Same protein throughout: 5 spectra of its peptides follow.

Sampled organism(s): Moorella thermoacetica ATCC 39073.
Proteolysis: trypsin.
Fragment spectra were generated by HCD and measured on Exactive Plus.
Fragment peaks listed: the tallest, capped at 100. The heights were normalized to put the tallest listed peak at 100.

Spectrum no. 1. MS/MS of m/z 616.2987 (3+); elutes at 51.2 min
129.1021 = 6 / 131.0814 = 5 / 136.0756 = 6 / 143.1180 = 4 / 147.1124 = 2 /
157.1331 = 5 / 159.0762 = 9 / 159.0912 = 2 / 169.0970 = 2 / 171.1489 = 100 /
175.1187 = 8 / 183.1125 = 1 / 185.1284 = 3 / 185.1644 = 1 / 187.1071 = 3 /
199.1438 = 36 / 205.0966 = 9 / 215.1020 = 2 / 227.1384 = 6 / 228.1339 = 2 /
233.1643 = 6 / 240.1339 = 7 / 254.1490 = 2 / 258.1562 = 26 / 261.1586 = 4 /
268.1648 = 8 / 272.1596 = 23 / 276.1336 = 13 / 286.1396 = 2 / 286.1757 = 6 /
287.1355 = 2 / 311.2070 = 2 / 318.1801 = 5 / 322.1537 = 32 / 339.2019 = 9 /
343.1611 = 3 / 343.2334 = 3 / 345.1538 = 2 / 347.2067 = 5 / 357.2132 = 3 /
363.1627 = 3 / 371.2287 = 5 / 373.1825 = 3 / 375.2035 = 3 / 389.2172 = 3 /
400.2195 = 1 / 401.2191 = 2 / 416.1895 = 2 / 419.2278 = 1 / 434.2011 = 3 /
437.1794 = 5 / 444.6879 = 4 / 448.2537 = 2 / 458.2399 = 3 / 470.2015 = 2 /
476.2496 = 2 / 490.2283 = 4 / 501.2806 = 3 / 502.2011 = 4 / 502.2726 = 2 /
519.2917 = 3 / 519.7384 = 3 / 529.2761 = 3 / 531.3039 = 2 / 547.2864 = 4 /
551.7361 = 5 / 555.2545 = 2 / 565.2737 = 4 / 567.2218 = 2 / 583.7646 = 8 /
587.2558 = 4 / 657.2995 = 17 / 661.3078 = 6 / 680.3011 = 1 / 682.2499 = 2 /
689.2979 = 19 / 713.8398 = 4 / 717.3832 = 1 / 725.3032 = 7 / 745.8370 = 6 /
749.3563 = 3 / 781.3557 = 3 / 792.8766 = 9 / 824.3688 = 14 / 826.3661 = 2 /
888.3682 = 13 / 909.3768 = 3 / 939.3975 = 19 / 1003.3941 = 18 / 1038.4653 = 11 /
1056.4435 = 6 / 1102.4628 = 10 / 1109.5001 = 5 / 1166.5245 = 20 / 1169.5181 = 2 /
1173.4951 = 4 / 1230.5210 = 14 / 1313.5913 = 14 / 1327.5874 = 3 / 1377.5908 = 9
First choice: VVSAIFGAVDYC[Carbamidomethyl]KDM[Oxidation]R (very strong, 99%)
Peak assignments: [(175.1187, "y1"), (322.1537, "y2"), (437.1794, "y3"), (565.2737, "y4"), (725.3032, "y5"), (888.3682, "y6"), (444.6879, "y6++"), (1003.3941, "y7"), (502.2011, "y7++"), (1102.4628, "y8"), (551.7361, "y8++"), (1173.4951, "y9"), (587.2558, "y9++"), (1230.5210, "y10"), (1377.5908, "y11"), (689.2979, "y11++"), (745.8370, "y12++"), (781.3557, "y13++"), (199.1438, "b2"), (286.1757, "b3"), (357.2132, "b4"), (258.1562, "y2-CH4SO"), (373.1825, "y3-CH4SO"), (501.2806, "y4-CH4SO"), (661.3078, "y5-CH4SO"), (824.3688, "y6-CH4SO"), (939.3975, "y7-CH4SO"), (470.2015, "y7-CH4SO++"), (1038.4653, "y8-CH4SO"), (519.7384, "y8-CH4SO++"), (1109.5001, "y9-CH4SO"), (555.2545, "y9-CH4SO++"), (1166.5245, "y10-CH4SO"), (1313.5913, "y11-CH4SO"), (657.2995, "y11-CH4SO++"), (713.8398, "y12-CH4SO++"), (749.3563, "y13-CH4SO++"), (268.1648, "b3-H2O"), (339.2019, "b4-H2O"), (171.1489, "a2"), (131.0814, "internal SA-CO"), (157.1331, "internal AI-CO"), (159.0762, "internal SA"), (169.0970, "internal VS-H2O"), (185.1284, "internal AI"), (187.1071, "internal VS"), (205.0966, "internal FG"), (215.1020, "internal VD"), (228.1339, "internal GAV"), (233.1643, "internal IF-CO"), (254.1490, "internal SAI-H2O"), (261.1586, "internal IF"), (272.1596, "internal SAI"), (276.1336, "internal FGA"), (286.1396, "internal AVD"), (318.1801, "internal IFG"), (343.1611, "internal GAVD"), (371.2287, "internal VSAI"), (375.2035, "internal FGAV"), (389.2172, "internal AIFG"), (419.2278, "internal SAIF"), (567.2218, "internal DYC[Carbamidomethyl]K"), (136.0756, "imm(Y)")]

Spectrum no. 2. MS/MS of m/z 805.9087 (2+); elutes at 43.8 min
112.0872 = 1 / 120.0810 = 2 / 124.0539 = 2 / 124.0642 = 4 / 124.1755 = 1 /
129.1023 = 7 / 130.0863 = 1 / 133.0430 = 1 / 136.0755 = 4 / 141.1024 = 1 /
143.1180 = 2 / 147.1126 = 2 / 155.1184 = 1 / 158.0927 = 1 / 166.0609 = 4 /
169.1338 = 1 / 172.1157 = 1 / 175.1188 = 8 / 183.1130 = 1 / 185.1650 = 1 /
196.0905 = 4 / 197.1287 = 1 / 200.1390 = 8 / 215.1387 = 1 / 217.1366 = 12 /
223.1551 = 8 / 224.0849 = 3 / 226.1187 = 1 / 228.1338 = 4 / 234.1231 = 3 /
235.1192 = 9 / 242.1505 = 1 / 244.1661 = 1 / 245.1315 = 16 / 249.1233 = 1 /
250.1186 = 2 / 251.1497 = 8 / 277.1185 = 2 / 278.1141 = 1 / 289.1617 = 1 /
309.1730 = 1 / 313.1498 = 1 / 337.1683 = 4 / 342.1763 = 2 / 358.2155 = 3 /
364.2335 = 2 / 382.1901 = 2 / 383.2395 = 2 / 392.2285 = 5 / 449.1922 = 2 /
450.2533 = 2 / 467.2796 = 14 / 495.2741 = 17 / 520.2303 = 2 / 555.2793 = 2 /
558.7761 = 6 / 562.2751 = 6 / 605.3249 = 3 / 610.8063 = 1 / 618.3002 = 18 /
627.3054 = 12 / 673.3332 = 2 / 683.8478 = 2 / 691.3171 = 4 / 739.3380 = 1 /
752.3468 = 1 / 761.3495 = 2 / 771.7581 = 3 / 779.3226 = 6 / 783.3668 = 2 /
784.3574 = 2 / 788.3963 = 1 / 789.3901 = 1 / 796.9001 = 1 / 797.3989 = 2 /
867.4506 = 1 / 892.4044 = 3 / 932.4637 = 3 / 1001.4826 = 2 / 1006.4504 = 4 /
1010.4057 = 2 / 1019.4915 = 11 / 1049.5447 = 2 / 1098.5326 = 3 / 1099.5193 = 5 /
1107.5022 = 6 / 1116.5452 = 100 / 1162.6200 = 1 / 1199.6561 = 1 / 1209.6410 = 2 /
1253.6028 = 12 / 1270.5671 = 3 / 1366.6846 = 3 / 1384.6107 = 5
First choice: MIIHPSQIEIC[Carbamidomethyl]NR (very strong, 99%)
Peak assignments: [(175.1188, "y1"), (289.1617, "y2"), (449.1922, "y3"), (562.2751, "y4"), (691.3171, "y5"), (932.4637, "y7"), (1019.4915, "y8"), (1116.5452, "y9"), (558.7761, "y9++"), (1253.6028, "y10"), (627.3054, "y10++"), (1366.6846, "y11"), (683.8478, "y11++"), (245.1315, "b2"), (358.2155, "b3"), (495.2741, "b4"), (1049.5447, "b9"), (1162.6200, "b10"), (158.0927, "y1-NH3"), (1001.4826, "y8-H2O"), (1098.5326, "y9-H2O"), (1099.5193, "y9-NH3"), (618.3002, "y10-H2O++"), (217.1366, "a2"), (467.2796, "a4"), (796.9001, "p-H2O++"), (797.3989, "p-NH3++"), (223.1551, "internal IH-CO"), (235.1192, "internal HP"), (242.1505, "internal QI"), (251.1497, "internal IH"), (313.1498, "internal PSQ"), (364.2335, "internal IIH"), (555.2793, "internal PSQIE"), (112.0872, "imm(R-NH3)"), (133.0430, "imm(C(cam))")]

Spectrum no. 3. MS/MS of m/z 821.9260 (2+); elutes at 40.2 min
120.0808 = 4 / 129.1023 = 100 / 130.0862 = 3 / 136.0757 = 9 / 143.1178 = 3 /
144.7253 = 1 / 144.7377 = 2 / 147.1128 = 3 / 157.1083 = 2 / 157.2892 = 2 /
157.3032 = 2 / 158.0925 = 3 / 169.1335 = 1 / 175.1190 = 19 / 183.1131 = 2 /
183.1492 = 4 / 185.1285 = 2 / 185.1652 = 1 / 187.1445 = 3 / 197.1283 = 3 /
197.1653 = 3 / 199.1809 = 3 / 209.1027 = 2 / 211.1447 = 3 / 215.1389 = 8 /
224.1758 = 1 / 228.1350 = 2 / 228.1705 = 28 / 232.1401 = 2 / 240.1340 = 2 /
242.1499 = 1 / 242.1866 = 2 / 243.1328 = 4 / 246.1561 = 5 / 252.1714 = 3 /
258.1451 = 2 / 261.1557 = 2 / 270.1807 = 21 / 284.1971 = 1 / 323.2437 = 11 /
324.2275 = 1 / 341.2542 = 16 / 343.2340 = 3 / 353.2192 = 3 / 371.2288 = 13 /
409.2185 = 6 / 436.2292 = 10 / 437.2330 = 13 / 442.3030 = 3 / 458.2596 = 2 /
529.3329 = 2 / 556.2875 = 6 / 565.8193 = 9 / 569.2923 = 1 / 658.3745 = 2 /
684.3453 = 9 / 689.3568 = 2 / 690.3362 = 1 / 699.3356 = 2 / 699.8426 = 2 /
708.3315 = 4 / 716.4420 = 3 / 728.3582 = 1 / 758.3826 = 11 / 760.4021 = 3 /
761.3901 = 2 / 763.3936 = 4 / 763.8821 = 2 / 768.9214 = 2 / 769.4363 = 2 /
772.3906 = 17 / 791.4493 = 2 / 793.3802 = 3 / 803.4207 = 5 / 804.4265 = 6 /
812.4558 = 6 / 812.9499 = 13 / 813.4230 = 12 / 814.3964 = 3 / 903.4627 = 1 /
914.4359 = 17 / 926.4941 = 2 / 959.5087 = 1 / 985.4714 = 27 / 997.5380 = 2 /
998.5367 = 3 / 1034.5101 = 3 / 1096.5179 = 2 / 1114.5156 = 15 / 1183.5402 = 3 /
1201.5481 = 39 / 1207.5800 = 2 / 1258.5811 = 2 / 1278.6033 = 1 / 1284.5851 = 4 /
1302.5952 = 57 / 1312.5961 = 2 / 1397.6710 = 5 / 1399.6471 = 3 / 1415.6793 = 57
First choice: VKLTSEATEQFYAR (very strong, 99%)
Peak assignments: [(175.1190, "y1"), (246.1561, "y2"), (409.2185, "y3"), (556.2875, "y4"), (684.3453, "y5"), (914.4359, "y7"), (985.4714, "y8"), (1114.5156, "y9"), (1201.5481, "y10"), (1302.5952, "y11"), (1415.6793, "y12"), (772.3906, "y13++"), (228.1705, "b2"), (341.2542, "b3"), (442.3030, "b4"), (529.3329, "b5"), (658.3745, "b6"), (959.5087, "b9"), (157.1083, "y1-H2O"), (158.0925, "y1-NH3"), (1183.5402, "y10-H2O"), (1284.5851, "y11-H2O"), (699.3356, "y12-H2O++"), (763.8821, "y13-NH3++"), (211.1447, "b2-NH3"), (323.2437, "b3-H2O"), (324.2275, "b3-NH3"), (812.4558, "b8-H2O"), (187.1445, "internal LT-CO"), (197.1283, "internal LT-H2O"), (215.1389, "internal LT"), (242.1866, "internal KL"), (343.2340, "internal KLT"), (120.0808, "imm(F)"), (136.0757, "imm(Y)"), (699.8426, "y12-H2O++ 13C")]

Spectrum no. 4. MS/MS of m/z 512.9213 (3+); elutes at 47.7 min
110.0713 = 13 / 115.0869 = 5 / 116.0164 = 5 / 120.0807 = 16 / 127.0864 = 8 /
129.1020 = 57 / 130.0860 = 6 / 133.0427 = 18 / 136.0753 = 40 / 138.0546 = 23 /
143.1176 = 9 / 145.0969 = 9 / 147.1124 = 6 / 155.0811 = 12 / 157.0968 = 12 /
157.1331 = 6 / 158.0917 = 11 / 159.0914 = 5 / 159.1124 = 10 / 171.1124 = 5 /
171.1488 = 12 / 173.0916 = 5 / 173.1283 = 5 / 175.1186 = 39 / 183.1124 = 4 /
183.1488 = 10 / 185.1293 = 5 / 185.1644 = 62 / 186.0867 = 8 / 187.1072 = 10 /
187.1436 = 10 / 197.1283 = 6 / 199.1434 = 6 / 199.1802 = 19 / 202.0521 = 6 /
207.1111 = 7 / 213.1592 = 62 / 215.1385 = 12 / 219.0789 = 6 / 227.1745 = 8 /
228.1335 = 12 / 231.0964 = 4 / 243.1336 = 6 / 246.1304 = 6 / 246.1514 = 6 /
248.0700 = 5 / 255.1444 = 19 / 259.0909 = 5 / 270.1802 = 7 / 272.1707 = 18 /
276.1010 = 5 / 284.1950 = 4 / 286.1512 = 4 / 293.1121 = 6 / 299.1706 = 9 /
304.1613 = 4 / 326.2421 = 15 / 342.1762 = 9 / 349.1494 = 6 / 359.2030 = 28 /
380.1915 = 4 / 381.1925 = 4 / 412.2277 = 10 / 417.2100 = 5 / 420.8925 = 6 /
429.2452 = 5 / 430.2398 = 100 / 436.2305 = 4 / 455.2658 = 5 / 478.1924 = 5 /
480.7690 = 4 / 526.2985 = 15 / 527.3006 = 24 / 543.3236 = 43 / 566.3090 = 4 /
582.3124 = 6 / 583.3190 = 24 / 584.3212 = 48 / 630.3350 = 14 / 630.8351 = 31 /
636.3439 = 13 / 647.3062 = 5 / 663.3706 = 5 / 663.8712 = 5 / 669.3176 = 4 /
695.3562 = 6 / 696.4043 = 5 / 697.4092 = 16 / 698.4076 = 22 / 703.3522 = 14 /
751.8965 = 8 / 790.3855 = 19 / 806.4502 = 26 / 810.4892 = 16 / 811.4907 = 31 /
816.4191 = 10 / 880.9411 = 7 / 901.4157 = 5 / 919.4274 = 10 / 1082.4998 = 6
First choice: GVINAYESC[Carbamidomethyl]IASPR (very strong, 99%)
Peak assignments: [(175.1186, "y1"), (272.1707, "y2"), (359.2030, "y3"), (430.2398, "y4"), (543.3236, "y5"), (703.3522, "y6"), (790.3855, "y7"), (919.4274, "y8"), (1082.4998, "y9"), (157.0968, "b2"), (270.1802, "b3"), (158.0917, "y1-NH3"), (255.1444, "y2-NH3"), (342.1762, "y3-NH3"), (412.2277, "y4-H2O"), (207.1111, "y4-NH3++"), (526.2985, "y5-NH3"), (901.4157, "y8-H2O"), (129.1020, "a2"), (299.1706, "internal INA"), (349.1494, "internal NAY"), (478.1924, "internal NAYE"), (133.0427, "imm(C(cam))"), (136.0753, "imm(Y)")]
Looks chimeric with: LVLLGPPGAGK, charge 2, m/z 511.32; its peaks: y1 147.1124, b2 213.1592, b3 326.2421, y5 429.2452, y7 583.3190, y8 696.4043

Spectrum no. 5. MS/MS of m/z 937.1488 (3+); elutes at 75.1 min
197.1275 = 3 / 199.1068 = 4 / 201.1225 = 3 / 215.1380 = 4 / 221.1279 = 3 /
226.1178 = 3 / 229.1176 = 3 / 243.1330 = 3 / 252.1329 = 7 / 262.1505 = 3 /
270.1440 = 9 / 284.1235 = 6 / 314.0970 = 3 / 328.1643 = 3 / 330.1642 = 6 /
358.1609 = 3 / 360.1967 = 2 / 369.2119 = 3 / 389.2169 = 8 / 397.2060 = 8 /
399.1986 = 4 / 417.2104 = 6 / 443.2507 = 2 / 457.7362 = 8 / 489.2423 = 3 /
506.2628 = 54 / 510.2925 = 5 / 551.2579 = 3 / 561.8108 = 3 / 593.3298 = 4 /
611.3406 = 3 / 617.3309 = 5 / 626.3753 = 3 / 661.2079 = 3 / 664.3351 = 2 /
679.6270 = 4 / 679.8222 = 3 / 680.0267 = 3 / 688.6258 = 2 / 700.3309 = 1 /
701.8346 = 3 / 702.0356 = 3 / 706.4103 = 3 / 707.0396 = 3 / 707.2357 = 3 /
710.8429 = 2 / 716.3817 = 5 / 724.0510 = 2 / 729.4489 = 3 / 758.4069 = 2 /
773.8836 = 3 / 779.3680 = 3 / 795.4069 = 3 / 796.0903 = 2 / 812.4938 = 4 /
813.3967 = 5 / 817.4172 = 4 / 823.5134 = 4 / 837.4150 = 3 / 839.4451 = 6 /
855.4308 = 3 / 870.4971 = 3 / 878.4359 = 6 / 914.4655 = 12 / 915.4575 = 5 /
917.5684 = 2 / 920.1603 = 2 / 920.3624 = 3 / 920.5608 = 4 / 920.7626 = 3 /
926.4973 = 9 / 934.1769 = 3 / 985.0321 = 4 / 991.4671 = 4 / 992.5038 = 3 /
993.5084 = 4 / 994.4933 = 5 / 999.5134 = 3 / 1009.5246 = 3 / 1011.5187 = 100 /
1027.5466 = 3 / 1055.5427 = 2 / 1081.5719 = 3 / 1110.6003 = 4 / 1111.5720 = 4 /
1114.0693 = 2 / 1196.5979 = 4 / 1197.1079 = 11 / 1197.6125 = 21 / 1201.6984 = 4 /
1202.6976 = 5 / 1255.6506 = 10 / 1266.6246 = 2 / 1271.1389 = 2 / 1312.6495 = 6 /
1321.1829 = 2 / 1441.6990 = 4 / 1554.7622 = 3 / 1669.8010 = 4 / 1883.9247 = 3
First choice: APTFPADIITLDLEDSVPPAEKENAR (very strong, 99%)
Peak assignments: [(360.1967, "y3"), (489.2423, "y4"), (617.3309, "y5"), (817.4172, "y7"), (914.4655, "y8"), (457.7362, "y8++"), (1011.5187, "y9"), (506.2628, "y9++"), (1110.6003, "y10"), (1197.6125, "y11"), (1312.6495, "y12"), (1441.6990, "y13"), (1554.7622, "y14"), (1669.8010, "y15"), (1883.9247, "y17"), (1055.5427, "y19++"), (1197.1079, "y22++"), (1321.1829, "y24++"), (270.1440, "b3"), (417.2104, "b4"), (700.3309, "b7"), (926.4973, "b9"), (1027.5466, "b10"), (1255.6506, "b12"), (993.5084, "y9-H2O"), (994.4933, "y9-NH3"), (252.1329, "b3-H2O"), (399.1986, "b4-H2O"), (795.4069, "b8-H2O"), (1009.5246, "b10-H2O"), (389.2169, "a4"), (197.1275, "internal VP"), (199.1068, "internal PT"), (201.1225, "internal DI-CO"), (215.1380, "internal IT"), (229.1176, "internal DI"), (243.1330, "internal LE"), (284.1235, "internal PAD"), (330.1642, "internal TLD"), (358.1609, "internal DLE"), (397.2060, "internal PADI"), (443.2507, "internal DIIT"), (510.2925, "internal PADII"), (611.3406, "internal PADIIT")]

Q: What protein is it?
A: Citrate lyase (Moth_0400, Q2RLF5).

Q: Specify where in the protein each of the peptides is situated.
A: APTFPADIITLDLEDSVPPAEKENAR (21-46), GVINAYESCIASPR (133-146), VVSAIFGAVDYCKDMR (147-162), VKLTSEATEQFYAR (163-176), MIIHPSQIEICNR (220-232).

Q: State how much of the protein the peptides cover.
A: 28% of the sequence (83 out of 298 residues).